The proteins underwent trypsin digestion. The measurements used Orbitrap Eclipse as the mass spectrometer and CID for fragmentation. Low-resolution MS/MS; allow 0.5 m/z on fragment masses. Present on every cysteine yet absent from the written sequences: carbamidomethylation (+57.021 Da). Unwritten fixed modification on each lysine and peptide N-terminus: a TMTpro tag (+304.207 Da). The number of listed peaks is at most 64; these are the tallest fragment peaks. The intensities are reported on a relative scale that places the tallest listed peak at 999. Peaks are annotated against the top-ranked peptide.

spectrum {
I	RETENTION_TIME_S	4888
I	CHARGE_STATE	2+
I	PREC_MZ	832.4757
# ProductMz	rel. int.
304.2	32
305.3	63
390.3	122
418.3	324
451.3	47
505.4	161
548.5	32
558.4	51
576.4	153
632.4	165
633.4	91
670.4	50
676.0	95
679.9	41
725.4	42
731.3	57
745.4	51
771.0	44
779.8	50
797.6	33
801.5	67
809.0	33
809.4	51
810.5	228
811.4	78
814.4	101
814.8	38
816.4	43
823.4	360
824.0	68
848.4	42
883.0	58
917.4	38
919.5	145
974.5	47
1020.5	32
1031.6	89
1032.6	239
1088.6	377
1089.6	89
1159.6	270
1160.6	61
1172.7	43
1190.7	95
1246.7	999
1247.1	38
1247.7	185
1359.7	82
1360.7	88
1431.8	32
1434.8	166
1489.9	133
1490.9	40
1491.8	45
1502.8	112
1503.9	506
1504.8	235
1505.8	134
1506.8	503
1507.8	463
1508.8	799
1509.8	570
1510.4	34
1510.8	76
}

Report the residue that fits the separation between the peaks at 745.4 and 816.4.
The residue matching the gap of 71.0 is alanine (A), residue mass 71.0.

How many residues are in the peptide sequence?
14 amino acid residues.

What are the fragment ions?
y5 at 632.4 | y6 +I at 745.4 | y7 +A at 816.4 | y8 +T at 917.4 | y9 +G at 974.5 | y10 +G at 1031.6 | y11 +G at 1088.6 | y12 +A at 1159.6 | y13 +S at 1246.7 | b1 +L at 418.3 | b2 +S at 505.4 | b3 +A at 576.4 | b4 +G at 633.4 | b7 +GGT at 848.4 | b8 +A at 919.5 | b9 +I at 1032.6 | b11 +GT at 1190.7 | b13 +WL at 1489.9 | b11-H2O at 1172.7 | b12-NH3 at 1359.7 | a1 at 390.3 | a3 at 548.5 | precursor-H2O^2 at 823.4 | y12+i at 1160.6 | b13+i at 1490.9

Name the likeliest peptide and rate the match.
* LSAGGGTAIGTWLR, 99%

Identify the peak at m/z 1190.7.
The peak at m/z 1190.7 belongs to b11, i.e. the first 11 residues (LSAGGGTAIGT), charge 1+.

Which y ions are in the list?
y5, y6, y7, y8, y9, y10, y11, y12 and y13.